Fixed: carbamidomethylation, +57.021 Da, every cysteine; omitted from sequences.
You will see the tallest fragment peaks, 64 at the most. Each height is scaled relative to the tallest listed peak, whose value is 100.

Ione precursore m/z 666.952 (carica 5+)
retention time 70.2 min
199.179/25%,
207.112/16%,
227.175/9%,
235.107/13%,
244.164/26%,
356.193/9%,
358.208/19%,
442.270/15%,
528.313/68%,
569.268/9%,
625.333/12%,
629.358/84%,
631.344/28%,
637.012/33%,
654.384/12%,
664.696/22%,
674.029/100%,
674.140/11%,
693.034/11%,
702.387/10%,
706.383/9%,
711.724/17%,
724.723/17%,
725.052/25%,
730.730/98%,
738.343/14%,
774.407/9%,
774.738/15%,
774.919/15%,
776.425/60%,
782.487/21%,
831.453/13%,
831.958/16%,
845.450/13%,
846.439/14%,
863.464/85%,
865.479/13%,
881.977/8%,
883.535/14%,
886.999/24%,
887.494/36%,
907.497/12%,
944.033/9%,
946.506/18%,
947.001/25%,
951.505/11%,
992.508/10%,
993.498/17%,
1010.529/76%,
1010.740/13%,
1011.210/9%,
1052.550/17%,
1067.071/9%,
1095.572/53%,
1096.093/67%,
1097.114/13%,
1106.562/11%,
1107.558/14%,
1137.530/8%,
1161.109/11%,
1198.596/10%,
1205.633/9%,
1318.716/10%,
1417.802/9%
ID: ARLEALKTPGTWSHITEQIGMFSFTGLNPK (0.99)
Modified residues: none
Calculated monoisotopic mass: 3329.7231 Da
Matched intensity: 67%
Bonds covered: 18 of 29
Organism: Mus musculus
Fragment assignments:
207.112 → int. FS-CO
235.107 → int. FS
244.164 → y2
358.208 → y3
442.270 → b8^2
528.313 → y5
629.358 → y6
631.344 → b17^3
654.384 → b6
674.029 → b18^3
706.383 → b13^2
711.724 → b19^3
730.730 → b20^3
774.407 → b21^3
774.738 → b21^3 isotope
774.919 → b14^2
776.425 → y7
782.487 → b7
831.453 → b15^2
831.958 → b15^2 isotope
845.450 → y8-H2O
846.439 → y8-NH3
863.464 → y8
881.977 → b16^2
883.535 → b8
946.506 → b17^2
947.001 → b17^2 isotope
992.508 → y9-H2O
993.498 → y9-NH3
1010.529 → y9
1067.071 → b19^2
1095.572 → b20^2
1161.109 → b21^2
1198.596 → y11

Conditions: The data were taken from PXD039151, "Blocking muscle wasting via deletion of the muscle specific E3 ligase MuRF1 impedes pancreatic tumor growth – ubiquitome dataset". The specimen is from Mus musculus. Experimental condition: material: tibialis anterior muscle (pooled); extract: diGly (K-ε-GG) ubiquitin remnant peptide enrichment. Digest: trypsin. Fragmentation: HCD; instrument: Orbitrap Fusion Lumos.